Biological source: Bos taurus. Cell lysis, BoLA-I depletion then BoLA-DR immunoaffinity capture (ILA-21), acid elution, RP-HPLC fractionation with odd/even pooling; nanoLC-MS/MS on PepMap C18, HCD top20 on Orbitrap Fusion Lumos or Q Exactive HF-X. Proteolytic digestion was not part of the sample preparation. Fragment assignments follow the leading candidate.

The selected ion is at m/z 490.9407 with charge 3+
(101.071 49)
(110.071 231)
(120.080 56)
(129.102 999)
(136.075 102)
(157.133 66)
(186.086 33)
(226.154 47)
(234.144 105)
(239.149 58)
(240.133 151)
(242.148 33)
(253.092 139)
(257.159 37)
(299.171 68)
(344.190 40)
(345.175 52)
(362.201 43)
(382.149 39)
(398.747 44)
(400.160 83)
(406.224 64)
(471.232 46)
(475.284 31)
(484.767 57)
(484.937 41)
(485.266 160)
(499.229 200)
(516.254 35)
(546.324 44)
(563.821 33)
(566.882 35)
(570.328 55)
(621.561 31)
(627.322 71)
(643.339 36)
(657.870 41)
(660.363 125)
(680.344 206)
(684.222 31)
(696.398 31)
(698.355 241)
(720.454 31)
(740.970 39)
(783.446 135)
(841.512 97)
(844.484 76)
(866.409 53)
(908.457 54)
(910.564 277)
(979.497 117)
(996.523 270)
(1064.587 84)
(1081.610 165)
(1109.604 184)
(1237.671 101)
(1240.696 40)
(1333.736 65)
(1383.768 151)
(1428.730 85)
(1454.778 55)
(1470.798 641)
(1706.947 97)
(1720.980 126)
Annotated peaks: 234.144: y2, 362.201: y3, 475.284: y4, 546.324: y5, 660.363: y6, 844.484: y8, 1333.736: y12, 253.092: b2, 400.160: b3, 499.229: b4, 627.322: b5, 698.355: b6, 406.224: b7^2+, 996.523: b9, 1109.604: b10, 1237.671: b11, 344.190: y3-18, 345.175: y3-17, 643.339: y6-17, 382.149: b3-18, 680.344: b6-18, 908.457: b8-17, 979.497: b9-17, 471.232: a4, 1081.610: a10, 484.937: p-18^3+, 485.266: p-17^3+, 1470.798: p, 186.086: NA internal, 242.148: IQ internal, 257.159: QK internal, 299.171: AIN internal, 101.071: imm Q, 110.071: imm H, 120.080: imm F
Best candidate: HDFVKAINAIQKS, 0.99
Modified residues: none; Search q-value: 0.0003